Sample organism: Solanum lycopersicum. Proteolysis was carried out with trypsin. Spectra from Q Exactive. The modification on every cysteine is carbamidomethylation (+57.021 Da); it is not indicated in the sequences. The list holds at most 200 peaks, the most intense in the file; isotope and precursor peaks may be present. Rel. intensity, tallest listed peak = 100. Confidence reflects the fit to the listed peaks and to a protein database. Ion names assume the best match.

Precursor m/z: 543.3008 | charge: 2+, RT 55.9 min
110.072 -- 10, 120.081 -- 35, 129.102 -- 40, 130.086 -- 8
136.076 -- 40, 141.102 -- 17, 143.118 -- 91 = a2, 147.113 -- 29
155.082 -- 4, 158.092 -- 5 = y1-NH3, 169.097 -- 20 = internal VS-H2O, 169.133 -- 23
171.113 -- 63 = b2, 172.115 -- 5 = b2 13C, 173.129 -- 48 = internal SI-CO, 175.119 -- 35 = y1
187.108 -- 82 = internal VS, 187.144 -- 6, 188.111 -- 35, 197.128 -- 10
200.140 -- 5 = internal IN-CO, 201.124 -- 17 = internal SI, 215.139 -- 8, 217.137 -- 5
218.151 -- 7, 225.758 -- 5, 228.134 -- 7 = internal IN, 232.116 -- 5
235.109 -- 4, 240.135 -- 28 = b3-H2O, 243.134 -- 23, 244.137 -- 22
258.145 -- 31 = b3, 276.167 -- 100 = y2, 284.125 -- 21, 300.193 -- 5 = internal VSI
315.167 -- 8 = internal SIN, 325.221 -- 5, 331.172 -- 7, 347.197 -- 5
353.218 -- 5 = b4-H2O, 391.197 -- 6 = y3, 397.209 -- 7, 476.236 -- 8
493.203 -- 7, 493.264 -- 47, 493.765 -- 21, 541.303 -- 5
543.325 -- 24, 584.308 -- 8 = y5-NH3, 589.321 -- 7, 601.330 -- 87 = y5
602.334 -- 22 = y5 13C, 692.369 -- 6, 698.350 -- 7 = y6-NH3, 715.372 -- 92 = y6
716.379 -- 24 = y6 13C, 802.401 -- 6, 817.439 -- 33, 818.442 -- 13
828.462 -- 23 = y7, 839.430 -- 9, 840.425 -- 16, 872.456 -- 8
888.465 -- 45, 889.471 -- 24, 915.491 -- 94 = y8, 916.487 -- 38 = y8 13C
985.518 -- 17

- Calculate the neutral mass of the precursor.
  From (m/z − 1.00728) × 2 we get 1084.587 Da.

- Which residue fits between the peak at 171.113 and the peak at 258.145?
  The spacing comes out at 87.032. That corresponds to serine (S), residue mass 87.032.

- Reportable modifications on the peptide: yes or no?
  None.

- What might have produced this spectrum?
  AVSINPLDTR (confidence 99%)

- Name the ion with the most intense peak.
  m/z 276.167: y2, the last 2 residues (TR), charge 1+.